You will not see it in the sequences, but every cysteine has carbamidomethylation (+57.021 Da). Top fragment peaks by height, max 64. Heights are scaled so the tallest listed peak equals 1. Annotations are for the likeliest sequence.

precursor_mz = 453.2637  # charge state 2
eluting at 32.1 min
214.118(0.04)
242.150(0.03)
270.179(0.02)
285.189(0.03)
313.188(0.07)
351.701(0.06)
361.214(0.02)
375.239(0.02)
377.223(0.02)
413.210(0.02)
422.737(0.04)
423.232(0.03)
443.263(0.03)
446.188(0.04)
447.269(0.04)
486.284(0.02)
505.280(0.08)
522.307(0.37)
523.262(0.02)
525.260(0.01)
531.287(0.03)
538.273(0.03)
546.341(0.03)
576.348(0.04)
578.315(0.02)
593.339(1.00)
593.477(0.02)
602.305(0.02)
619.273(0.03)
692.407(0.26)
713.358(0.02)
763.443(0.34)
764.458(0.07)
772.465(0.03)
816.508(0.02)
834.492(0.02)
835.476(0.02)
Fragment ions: y3 +LSR 375.239, y4 +F 522.307, y5 +A 593.339, y6 +V 692.407, y7 +A 763.443, y8 +A 834.492, b3 +AAA 214.118, b4 +V 313.188, b6 +AF 531.287, y4-NH3 505.280, internal AAV 242.150
Sequences that fit:
1. AAAVAFLSR 99%
Chemical formula: C41H68N12O11
Calculated mass: 904.5131 Da
Mass error: -0.2 ppm
Bonds covered: 6 of 8
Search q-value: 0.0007
Source protein: S-layer protein (rsaA, P35828)
Location: 157-165
Measured neutral mass: 904.513 Da

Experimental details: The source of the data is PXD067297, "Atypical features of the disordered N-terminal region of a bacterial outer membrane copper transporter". Biological source: Caulobacter vibrioides NA1000. Sample details: strain: NA1000; medium: PYE. Peptides were produced with trypsin as the protease. Source instrument: timsTOF Pro.